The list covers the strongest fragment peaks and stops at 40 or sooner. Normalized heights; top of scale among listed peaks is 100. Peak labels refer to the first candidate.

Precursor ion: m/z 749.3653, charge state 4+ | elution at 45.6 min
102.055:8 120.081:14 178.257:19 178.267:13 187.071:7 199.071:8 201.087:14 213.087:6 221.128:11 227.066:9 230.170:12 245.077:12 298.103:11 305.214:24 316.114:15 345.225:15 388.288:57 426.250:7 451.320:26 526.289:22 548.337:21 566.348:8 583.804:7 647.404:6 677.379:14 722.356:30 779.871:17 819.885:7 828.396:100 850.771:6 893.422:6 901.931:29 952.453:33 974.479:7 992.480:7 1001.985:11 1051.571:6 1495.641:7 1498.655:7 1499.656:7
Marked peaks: a_1 (102.055), Imm-F (120.081), int(DA) (187.071), int(AE) (201.087), int(PD) (213.087), b_2-H2O (227.066), b_2 (245.077), b_3-H2O (298.103), tag ion (305.214), b_3 (316.114), y_4++ (426.250), y_1 (451.320), y_6++ (526.289), y_2-H2O (548.337), y_2 (566.348), y_7++ (583.804), int(DK(tmtpro)V) (647.404), int(EDK(tmtpro)) (677.379), y_9++ (722.356), y_10++ (779.871), y_11-NH3++ (819.885), y_11++ (828.396), y_16+++ (850.771), y_12-NH3++ (893.422), y_12++ (901.931), y_13++ (952.453), b_6-H2O (974.479), b_6 (992.480), y_14++ (1001.985), y_6 (1051.571)
Putative IDs: {"EDAEDK(tmtpro)VTFPDNYDAEERDK(tmtpro)": "high, 99%"}
Modified residues: a TMTpro tag on K6 and a TMTpro tag on K20; Precursor error: -2.2 ppm; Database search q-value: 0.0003; Measured neutral mass: 2993.432 Da

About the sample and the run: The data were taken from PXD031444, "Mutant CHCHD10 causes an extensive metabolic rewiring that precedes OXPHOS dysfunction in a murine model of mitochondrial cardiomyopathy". This one is from Mus musculus. Conditions of this sample: material: heart. Protease used: trypsin. Which instrument and fragmentation? Orbitrap Fusion Lumos and HCD.